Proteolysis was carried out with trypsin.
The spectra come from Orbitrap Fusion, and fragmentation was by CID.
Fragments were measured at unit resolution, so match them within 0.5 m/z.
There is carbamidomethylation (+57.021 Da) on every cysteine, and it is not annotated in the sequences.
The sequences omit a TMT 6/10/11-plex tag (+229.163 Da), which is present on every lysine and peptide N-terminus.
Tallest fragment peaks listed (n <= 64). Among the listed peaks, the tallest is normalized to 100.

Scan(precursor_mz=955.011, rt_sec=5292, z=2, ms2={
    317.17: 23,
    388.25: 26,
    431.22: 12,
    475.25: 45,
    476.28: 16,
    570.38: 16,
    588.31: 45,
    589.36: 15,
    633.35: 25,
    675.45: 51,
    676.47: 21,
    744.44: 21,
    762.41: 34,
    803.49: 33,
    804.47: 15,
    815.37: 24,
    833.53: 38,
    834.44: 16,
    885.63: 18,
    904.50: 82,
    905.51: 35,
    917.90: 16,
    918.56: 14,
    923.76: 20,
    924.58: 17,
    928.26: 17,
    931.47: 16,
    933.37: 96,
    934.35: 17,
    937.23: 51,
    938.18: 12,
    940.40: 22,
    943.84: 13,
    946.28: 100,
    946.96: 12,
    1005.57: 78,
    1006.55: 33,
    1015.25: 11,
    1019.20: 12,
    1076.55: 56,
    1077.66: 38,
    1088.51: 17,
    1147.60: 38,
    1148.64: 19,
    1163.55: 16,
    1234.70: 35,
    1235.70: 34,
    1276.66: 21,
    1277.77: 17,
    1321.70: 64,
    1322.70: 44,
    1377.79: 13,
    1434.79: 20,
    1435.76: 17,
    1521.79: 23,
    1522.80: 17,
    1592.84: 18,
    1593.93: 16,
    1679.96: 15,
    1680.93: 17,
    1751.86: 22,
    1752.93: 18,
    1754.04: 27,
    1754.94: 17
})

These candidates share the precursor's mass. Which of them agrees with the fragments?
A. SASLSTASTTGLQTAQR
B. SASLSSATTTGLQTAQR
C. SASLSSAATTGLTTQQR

It is C, SASLSSAATTGLTTQQR. How many b and y ions does each candidate match? 11 for A, 15 for B and 22 for C.

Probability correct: 0.99
Peak annotations:
- y3, 431.22
- y5, 633.35
- y7, 803.49
- y8, 904.50
- y9, 1005.57
- y10, 1076.55
- y11, 1147.60
- y12, 1234.70
- y13, 1321.70
- y14, 1434.79
- y15, 1521.79
- y16, 1592.84
- b1, 317.17
- b2, 388.25
- b3, 475.25
- b4, 588.31
- b5, 675.45
- b6, 762.41
- b7, 833.53
- b11, 1163.55
- b12, 1276.66
- b13, 1377.79
- b4-H2O, 570.38
- b6-H2O, 744.44
- b7-H2O, 815.37
- b10-H2O, 1088.51
- precursor-H2O++, 946.28
- b3 13C, 476.28
- b4 13C, 589.36
- b5 13C, 676.47
- y7 13C, 804.47
- b7 13C, 834.44
- y8 13C, 905.51
- y9 13C, 1006.55
- y10 13C, 1077.66
- y11 13C, 1148.64
- y12 13C, 1235.70
- b12 13C, 1277.77
- y13 13C, 1322.70
- y14 13C, 1435.76
- y15 13C, 1522.80
- y16 13C, 1593.93